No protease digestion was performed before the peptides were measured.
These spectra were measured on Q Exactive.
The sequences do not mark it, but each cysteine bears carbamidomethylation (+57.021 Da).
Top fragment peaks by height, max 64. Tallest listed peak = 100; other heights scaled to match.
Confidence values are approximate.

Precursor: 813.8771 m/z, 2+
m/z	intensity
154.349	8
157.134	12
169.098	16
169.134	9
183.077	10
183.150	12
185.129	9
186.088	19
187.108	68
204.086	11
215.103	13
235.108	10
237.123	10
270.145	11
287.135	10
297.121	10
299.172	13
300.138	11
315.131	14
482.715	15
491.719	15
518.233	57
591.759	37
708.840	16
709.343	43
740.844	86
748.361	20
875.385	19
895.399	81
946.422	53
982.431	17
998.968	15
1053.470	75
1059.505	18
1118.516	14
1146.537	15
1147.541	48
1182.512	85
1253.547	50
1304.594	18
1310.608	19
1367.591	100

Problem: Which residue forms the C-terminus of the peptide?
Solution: G, that is, glycine.

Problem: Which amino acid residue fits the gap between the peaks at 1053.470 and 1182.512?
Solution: The distance between the peaks is 129.042, which fits the residue mass of glutamate (E), 129.043.

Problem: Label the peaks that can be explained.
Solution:
1367.591: b12
740.844: b13^2+
1182.512: b10
895.399: b7
1053.470: b9
518.233: b9-18^2+
1253.547: b11
591.759: b10^2+
748.361: b6
186.088: internal AN
982.431: b8
491.719: b8^2+
482.715: b8-18^2+
1118.516: b10-64
315.131: internal EAN
299.172: internal ANL
157.134: internal LA-28
297.121: internal EAN-18
235.108: a2
185.129: internal LA

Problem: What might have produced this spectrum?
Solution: DFDRTLM[+15.9949]SAEANLAG
Chance of being right: 0.99

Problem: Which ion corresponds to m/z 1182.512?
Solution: The peak at m/z 1182.512 is b10: the first 10 residues (DFDRTLMSAE), charge 1+.

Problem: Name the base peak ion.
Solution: m/z 1367.591 corresponds to b12, i.e. the first 12 residues (DFDRTLMSAEAN), charge 1+.